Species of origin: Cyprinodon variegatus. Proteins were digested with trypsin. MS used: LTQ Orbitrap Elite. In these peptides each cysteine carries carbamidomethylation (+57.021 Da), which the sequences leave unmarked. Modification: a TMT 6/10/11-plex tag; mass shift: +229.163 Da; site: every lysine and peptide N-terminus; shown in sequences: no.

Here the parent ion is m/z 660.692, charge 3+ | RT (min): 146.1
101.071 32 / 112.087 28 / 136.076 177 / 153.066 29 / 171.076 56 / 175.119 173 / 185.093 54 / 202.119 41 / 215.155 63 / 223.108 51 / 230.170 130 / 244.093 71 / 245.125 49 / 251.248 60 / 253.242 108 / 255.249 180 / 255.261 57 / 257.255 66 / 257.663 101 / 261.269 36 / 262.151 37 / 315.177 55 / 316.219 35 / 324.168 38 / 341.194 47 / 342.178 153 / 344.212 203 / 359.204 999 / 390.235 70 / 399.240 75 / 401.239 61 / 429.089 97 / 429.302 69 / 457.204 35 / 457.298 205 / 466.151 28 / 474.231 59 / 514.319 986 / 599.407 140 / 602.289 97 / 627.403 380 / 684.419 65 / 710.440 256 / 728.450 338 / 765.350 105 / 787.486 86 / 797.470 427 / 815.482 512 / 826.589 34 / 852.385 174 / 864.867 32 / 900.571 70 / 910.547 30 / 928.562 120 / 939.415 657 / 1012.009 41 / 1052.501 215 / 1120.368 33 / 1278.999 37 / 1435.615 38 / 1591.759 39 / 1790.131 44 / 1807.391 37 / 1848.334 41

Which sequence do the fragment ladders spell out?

Neutral mass 1979.054 Da (precursor m/z 660.692, 3+).

From the C-terminus, the y series, with water plus one proton (19.018) as its origin:
y1 175.119: +156.101 = R
y2 262.151: +87.032 = S
y3 359.204: +97.053 = P
y4 474.231: +115.027 = D
y5 602.289: +128.058 = Q
y6 765.350: +163.061 = Y
y7 852.385: +87.035 = S
y8 939.415: +87.030 = S
y9 1052.501: +113.086 = L/I
How far from the last y ion to MH+? 927.56 = a gap of unknown composition

b series, read from the N-terminus, beginning at a proton (1.007):
b1 344.212: +343.205 = N with the terminal +229.16
b2 457.298: +113.086 = L/I
b3 514.319: +57.021 = G
b4 627.403: +113.084 = L/I
b5 728.450: +101.047 = T
b6 815.482: +87.032 = S
b7 928.562: +113.080 = L/I

The matching peptide is NIGITSLISSYQDPSR; 1979.053 Da is its calculated mass. The steps do not tell L from I, so the letters chosen there are not shown by the ladders.

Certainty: 0.99
Annotation:
101.071  immonium Q
112.087  immonium R-NH3
136.076  immonium Y
175.119  y1
185.093  PS internal
230.170  intact tag
244.093  QD internal
245.125  y2-NH3
262.151  y2
316.219  a1
341.194  y3-H2O
342.178  y3-NH3
344.212  b1
359.204  y3
401.239  SLIS internal
429.302  a2
457.204  y4-NH3
457.298  b2
474.231  y4
514.319  b3
599.407  a4
602.289  y5
627.403  b4
710.440  b5-H2O
728.450  b5
765.350  y6
787.486  a6
797.470  b6-H2O
815.482  b6
852.385  y7
900.571  a7
910.547  b7-H2O
928.562  b7
939.415  y8
1052.501  y9